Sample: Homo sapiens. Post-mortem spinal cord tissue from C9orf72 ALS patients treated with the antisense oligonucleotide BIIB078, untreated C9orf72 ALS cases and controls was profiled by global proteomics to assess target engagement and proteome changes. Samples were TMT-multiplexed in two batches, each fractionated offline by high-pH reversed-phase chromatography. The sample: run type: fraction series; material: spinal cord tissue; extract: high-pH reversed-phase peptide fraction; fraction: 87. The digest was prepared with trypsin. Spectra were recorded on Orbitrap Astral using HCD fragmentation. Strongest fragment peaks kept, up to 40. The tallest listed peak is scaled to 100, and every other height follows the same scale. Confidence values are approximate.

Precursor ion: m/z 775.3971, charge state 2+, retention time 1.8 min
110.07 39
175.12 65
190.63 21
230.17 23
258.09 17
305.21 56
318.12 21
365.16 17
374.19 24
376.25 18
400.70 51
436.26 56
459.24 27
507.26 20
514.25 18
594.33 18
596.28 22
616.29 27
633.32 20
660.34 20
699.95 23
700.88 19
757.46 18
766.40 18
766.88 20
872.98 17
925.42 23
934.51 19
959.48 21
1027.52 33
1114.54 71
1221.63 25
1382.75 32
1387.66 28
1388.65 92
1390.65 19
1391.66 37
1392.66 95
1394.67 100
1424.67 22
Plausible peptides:
- [TMTpro]-MSHSAVNALC[Carbamidomethyl]R - 0.99
Modifications: a TMTpro tag on the N-terminus and carbamidomethylation on C10; Explained intensity: 43%; Bonds covered: 5 of 10; Source protein: Disco-interacting protein 2 homolog B (DIP2B, Q9P265); Residues: 1171-1181; Observed mass: 1548.780 Da
Peak annotations:
110.07 39 H immonium
175.12 65 y1
190.63 21 ?
230.17 23 ?
258.09 17 ?
305.21 56 cleaved tag
318.12 21 y2-NH3
365.16 17 ?
374.19 24 ?
376.25 18 ?
400.70 51 b5-H2O 2+
436.26 56 b1
459.24 27 b6 2+
507.26 20 b7-H2O 2+
514.25 18 y9 2+
594.33 18 ?
596.28 22 ?
616.29 27 y5-NH3
633.32 20 y5
660.34 20 b3
699.95 23 ?
700.88 19 ?
757.46 18 ?
766.40 18 prec-H2O 2+
766.88 20 prec-NH3 2+
872.98 17 ?
925.42 23 ?
934.51 19 ?
959.48 21 ?
1027.52 33 y9
1114.54 71 y10
1221.63 25 ?
1382.75 32 ?
1387.66 28 ?
1388.65 92 ?
1390.65 19 ?
1391.66 37 ?
1392.66 95 ?
1394.67 100 ?
1424.67 22 ?